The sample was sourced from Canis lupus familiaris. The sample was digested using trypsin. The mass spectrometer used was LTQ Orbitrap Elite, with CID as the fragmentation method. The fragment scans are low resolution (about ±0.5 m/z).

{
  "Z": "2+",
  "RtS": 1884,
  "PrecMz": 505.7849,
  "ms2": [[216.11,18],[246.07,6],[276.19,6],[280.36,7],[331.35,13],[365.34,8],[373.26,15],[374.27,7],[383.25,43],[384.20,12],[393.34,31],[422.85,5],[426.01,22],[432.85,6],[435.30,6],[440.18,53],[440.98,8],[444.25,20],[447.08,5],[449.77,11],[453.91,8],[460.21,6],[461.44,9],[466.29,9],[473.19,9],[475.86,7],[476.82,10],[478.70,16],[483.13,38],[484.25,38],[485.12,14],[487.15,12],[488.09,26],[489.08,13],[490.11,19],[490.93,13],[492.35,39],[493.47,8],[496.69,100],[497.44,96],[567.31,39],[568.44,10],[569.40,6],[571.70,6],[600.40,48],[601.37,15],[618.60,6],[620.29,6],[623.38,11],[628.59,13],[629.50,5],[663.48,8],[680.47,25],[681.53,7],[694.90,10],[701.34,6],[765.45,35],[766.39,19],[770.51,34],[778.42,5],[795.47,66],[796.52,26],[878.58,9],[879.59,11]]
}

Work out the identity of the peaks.
y(2) +LN = 246.07; y(3) +H = 383.25; y(5) +AL = 567.31; y(6) +I = 680.47; y(7) +D = 795.47; b(2) +SK = 216.11; b(4) +DI = 444.25; b(7) +ALH = 765.45; b(8) +L = 878.58; y(7)-17 = 778.42; precursor-18(2+) = 496.69; y(3) 13C = 384.20; y(5) 13C = 568.44; y(6) 13C = 681.53; b(7) 13C = 766.39; y(7) 13C = 796.52

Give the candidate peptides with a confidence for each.
SKDIALHLN 0.99

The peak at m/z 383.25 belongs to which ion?
Ion y(3) is the peak at m/z 383.25: the last 3 residues (HLN), charge 1+.

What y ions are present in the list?
y2, y3, y5, y6 and y7.

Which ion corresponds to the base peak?
Identity of m/z 496.69: precursor-18(2+) - the whole peptide after loss of water.